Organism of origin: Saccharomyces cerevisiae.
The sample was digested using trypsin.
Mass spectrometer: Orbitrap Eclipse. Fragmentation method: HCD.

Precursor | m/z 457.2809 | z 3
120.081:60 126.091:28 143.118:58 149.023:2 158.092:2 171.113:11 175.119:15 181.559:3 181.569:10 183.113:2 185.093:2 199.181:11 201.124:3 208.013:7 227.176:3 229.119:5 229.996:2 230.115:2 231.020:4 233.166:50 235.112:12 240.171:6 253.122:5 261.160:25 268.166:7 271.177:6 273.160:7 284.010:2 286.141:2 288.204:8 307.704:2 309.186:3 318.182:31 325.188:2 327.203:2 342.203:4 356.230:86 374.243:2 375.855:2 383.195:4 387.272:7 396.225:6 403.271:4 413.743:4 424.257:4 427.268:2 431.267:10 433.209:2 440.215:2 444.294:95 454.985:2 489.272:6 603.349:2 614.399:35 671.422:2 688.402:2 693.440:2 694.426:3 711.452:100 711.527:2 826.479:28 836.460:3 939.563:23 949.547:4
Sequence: GLFIIDPK[+42.0106]GVIR, probability 99%
Modified residues: acetylation on K8
Calculated monoisotopic mass: 1368.8129 Da
Bond coverage: 10 of 11
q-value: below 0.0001
Peaks accounted for: y1 175.119 | y2 288.204 | y3 387.272 | y4 444.294 | y5 614.399 | y5^2+ 307.704 | y6 711.452 | y6^2+ 356.230 | y7 826.479 | y7^2+ 413.743 | y8 939.563 | b2 171.113 | b3 318.182 | b4 431.267 | y1-NH3 158.092 | y2-NH3 271.177 | y4-NH3 427.268 | y6-NH3 694.426 | a2 143.118 | a4 403.271 | II-CO internal 199.181 | ID-CO internal 201.124 | II internal 227.176 | ID internal 229.119 | LF-CO internal 233.166 | PK[+42.0106]-CO internal 240.171 | LF internal 261.160 | PK[+42.0106] internal 268.166 | PK[+42.0106]G internal 325.188 | K[+42.0106]GV internal 327.203 | IID internal 342.203 | LFI internal 374.243 | DPK[+42.0106] internal 383.195 | PK[+42.0106]GV internal 424.257 | DPK[+42.0106]G internal 440.215 | FIID internal 489.272 | imm. F 120.081 | imm. K(ac)-NH3 126.091